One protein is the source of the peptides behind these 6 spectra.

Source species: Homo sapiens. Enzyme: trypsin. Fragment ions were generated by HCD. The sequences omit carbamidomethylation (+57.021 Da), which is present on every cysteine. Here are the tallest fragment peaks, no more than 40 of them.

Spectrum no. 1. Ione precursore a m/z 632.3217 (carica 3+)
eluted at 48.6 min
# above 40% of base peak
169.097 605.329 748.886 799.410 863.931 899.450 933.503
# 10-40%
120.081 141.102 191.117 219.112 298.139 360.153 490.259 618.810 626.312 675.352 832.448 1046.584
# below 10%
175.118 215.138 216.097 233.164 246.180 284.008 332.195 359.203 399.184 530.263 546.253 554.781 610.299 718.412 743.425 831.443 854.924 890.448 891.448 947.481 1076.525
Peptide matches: {"PAETFLQEMYGLRPSR": "99%"}
Peak assignments: {"y1": 175.118, "y3": 359.203, "y8++": 490.259, "y9++": 554.781, "y10++": 618.810, "y11++": 675.352, "y12++": 748.886, "y13++": 799.410, "y14++": 863.931, "y15++": 899.450, "b2": 169.097, "b3": 298.139, "b4": 399.184, "b5": 546.253, "y7-NH3": 831.443, "y10-NH3++": 610.299, "y14-H2O++": 854.924, "y15-H2O++": 890.448, "a2": 141.102, "prec-H2O+++": 626.312, "imm(F)": 120.081}

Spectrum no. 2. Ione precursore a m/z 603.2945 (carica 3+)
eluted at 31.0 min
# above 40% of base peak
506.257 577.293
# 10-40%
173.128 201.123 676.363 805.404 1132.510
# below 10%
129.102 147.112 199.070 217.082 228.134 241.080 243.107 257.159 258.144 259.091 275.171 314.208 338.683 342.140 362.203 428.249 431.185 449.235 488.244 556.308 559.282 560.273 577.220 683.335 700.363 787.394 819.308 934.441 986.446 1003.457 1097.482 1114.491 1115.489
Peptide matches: {"SLLNQGSSSEEVAGSSQK": "99%"}
Peak assignments: {"y1": 147.112, "y2": 275.171, "y3": 362.203, "y4": 449.235, "y5": 506.257, "y6": 577.293, "y7": 676.363, "y7++": 338.683, "y8": 805.404, "y9": 934.441, "b2": 201.123, "b3": 314.208, "b4": 428.249, "b5": 556.308, "b7": 700.363, "b8": 787.394, "b11": 1132.510, "y1-H2O": 129.102, "y2-H2O": 257.159, "y2-NH3": 258.144, "y5-H2O": 488.244, "y6-H2O": 559.282, "y6-NH3": 560.273, "b7-NH3": 683.335, "b10-NH3": 986.446, "b11-H2O": 1114.491, "b11-NH3": 1115.489, "a2": 173.128, "int. SE-H2O": 199.070, "int. SE": 217.082, "int. LN": 228.134, "int. EE-H2O": 241.080, "int. NQ": 243.107, "int. EE": 259.091}

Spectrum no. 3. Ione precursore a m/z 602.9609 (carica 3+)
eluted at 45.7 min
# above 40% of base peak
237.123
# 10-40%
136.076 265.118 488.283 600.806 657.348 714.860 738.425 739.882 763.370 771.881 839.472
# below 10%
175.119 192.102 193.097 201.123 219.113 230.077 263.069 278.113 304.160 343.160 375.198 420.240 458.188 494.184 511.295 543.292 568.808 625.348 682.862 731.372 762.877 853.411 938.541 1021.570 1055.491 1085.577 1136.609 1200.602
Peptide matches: {"TYNDIDM[Oxidation]VTHLLAER": "99%"}
Peak assignments: {"y1": 175.119, "y2": 304.160, "y3": 375.198, "y4": 488.283, "y6": 738.425, "y7": 839.472, "y7++": 420.240, "y8": 938.541, "y9": 1085.577, "y9++": 543.292, "y10": 1200.602, "y10++": 600.806, "y11++": 657.348, "y12++": 714.860, "y13++": 771.881, "y14++": 853.411, "b2": 265.118, "b4": 494.184, "y9-CH4SO++": 511.295, "y10-CH4SO": 1136.609, "y10-CH4SO++": 568.808, "y11-CH4SO++": 625.348, "y12-CH4SO++": 682.862, "y13-CH4SO++": 739.882, "y13-H2O++": 762.877, "y13-NH3++": 763.370, "a2": 237.123, "int. VT": 201.123, "int. ND": 230.077, "int. DM[Oxidation]": 263.069, "int. YN": 278.113, "int. NDI": 343.160, "int. NDID": 458.188, "imm(Y)": 136.076}

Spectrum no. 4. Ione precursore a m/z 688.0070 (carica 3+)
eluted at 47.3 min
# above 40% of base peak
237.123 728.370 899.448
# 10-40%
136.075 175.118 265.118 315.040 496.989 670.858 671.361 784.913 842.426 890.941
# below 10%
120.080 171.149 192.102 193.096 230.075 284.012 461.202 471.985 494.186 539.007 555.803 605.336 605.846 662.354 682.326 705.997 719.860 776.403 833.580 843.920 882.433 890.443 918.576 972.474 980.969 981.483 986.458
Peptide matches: {"TYNDIDMVTHLLAERDR": "99%"}
Peak assignments: {"y1": 175.118, "y9++": 555.803, "y10++": 605.336, "y11++": 670.858, "y12++": 728.370, "y13++": 784.913, "y14++": 842.426, "y15++": 899.448, "y16++": 980.969, "b2": 265.118, "b4": 494.186, "y12-NH3++": 719.860, "y13-NH3++": 776.403, "y15-H2O++": 890.443, "y15-NH3++": 890.941, "y16-NH3++": 972.474, "a2": 237.123, "prec-NH3+++": 682.326, "int. ND": 230.075, "imm(Y)": 136.075, "y11++ iso1": 671.361}

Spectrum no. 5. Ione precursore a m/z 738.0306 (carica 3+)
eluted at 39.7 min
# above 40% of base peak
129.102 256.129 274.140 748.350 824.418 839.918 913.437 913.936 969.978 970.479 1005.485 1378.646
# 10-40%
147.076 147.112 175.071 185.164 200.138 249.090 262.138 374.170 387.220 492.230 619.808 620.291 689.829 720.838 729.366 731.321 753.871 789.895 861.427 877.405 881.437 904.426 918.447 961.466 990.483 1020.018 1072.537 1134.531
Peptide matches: {"SSVIM[Oxidation]TAKPFESGLQQTEDK": "99%"}
Peak assignments: {"y1": 147.112, "y2": 262.138, "y4": 492.230, "y5": 620.291, "y6": 748.350, "y7": 861.427, "y8": 918.447, "y9": 1005.485, "y10": 1134.531, "y12": 1378.646, "y12++": 689.829, "y13++": 753.871, "y15++": 839.918, "y16++": 913.437, "y17++": 969.978, "b2": 175.071, "b3": 274.140, "b4": 387.220, "y1-H2O": 129.102, "y6-NH3": 731.321, "y16-CH4SO++": 881.437, "y16-H2O++": 904.426, "y17-NH3++": 961.466, "b3-H2O": 256.129, "a2": 147.076, "int. AK": 200.138, "int. M[Oxidation]T": 249.090, "int. PFE": 374.170, "y16++ iso1": 913.936, "y17++ iso1": 970.479}

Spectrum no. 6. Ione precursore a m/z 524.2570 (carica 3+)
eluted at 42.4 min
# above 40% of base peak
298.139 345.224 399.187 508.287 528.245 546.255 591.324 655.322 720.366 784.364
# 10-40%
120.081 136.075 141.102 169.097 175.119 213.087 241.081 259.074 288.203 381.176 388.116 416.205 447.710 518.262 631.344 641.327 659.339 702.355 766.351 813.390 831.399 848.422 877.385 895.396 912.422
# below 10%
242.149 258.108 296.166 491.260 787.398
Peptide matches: {"PAETFLQEM[Oxidation]YGLR": "99%"}
Peak assignments: {"y1": 175.119, "y2": 288.203, "y3": 345.224, "y4": 508.287, "y5": 655.322, "y6": 784.364, "y7": 912.422, "b2": 169.097, "b3": 298.139, "b4": 399.187, "b5": 546.255, "b6": 659.339, "b7": 787.398, "y4-NH3": 491.260, "y5-CH4SO": 591.324, "y6-CH4SO": 720.366, "y6-H2O": 766.351, "y7-CH4SO": 848.422, "y7-NH3": 895.396, "y7-H2O++": 447.710, "b4-H2O": 381.176, "b5-H2O": 528.245, "b6-H2O": 641.327, "a2": 141.102, "a5": 518.262, "a6": 631.344, "int. LQ": 242.149, "int. QE": 258.108, "imm(F)": 120.081, "imm(Y)": 136.075}

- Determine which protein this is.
  Trafficking kinesin-binding protein 2 (TRAK2, O60296).

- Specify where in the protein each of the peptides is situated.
  TYNDIDMVTHLLAER (108-122), TYNDIDMVTHLLAERDR (108-124), SSVIMTAKPFESGLQQTEDK (433-452), SLLNQGSSSEEVAGSSQK (453-470), PAETFLQEMYGLR (807-819), PAETFLQEMYGLRPSR (807-822).

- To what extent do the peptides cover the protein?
  8%, that is 71 of 914 residues.